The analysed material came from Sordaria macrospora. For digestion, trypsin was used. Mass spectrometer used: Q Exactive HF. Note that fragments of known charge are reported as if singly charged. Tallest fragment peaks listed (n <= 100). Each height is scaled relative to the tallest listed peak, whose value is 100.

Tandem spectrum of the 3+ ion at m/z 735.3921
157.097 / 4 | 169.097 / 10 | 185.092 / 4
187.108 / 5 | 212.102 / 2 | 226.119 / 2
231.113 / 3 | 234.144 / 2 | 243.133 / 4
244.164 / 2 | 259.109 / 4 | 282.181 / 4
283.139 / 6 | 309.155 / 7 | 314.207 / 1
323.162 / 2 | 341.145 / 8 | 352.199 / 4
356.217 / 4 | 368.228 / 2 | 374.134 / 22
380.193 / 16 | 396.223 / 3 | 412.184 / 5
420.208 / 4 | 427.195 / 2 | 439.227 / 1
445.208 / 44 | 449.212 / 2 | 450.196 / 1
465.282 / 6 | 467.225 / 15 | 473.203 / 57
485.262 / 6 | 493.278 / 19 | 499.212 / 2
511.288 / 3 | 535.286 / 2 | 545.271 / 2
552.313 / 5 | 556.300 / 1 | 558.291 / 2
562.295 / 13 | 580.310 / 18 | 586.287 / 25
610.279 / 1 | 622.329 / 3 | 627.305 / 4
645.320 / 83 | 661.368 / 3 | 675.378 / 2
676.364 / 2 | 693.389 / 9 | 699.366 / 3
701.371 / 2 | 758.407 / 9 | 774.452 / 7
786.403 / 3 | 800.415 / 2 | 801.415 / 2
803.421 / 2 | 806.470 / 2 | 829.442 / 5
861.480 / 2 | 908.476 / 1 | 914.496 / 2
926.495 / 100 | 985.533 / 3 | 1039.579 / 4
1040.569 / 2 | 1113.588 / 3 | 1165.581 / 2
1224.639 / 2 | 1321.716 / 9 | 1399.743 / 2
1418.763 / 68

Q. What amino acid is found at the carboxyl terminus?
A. K, lysine.

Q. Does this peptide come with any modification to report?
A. Yes. Modification list: cyclisation to pyroglutamate on the N-terminus.

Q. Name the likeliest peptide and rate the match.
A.
* [Gln->pyro-Glu]-QFDVLISPPNALPAIPQDASK | 99%

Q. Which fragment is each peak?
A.
157.097	int. SP-CO
169.097	int. PA
185.092	int. SP
212.102	int. PN
226.119	int. PQ
231.113	a2
234.144	y2
259.109	b2
282.181	int. ALP
283.139	int. PNA
309.155	int. PPN
314.207	int. LIS
323.162	y6²⁺
341.145	int. PQD
374.134	b3
380.193	int. PPNA
396.223	int. PNAL
412.184	int. PQDA
420.208	y4
445.208	a4
473.203	b4
493.278	int. PPNAL
499.212	int. PQDAS
511.288	y10-H2O²⁺
558.291	a5
586.287	b5
627.305	y6-H2O
645.320	y6
661.368	y13²⁺
699.366	b6
701.371	y14-NH3²⁺
758.407	y7
786.403	b7
829.442	y8
908.476	y9-H2O
926.495	y9
1039.579	y10
1165.581	b11
1321.716	y13
1418.763	y14

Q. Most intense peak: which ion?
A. m/z 926.495 is identified as y9, representing the last 9 residues (PAIPQDASK), charge 1+.

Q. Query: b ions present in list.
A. b2, b3, b4, b5, b6, b7 and b11.

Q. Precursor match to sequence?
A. Computed m/z 735.3914, giving +0.9 ppm error.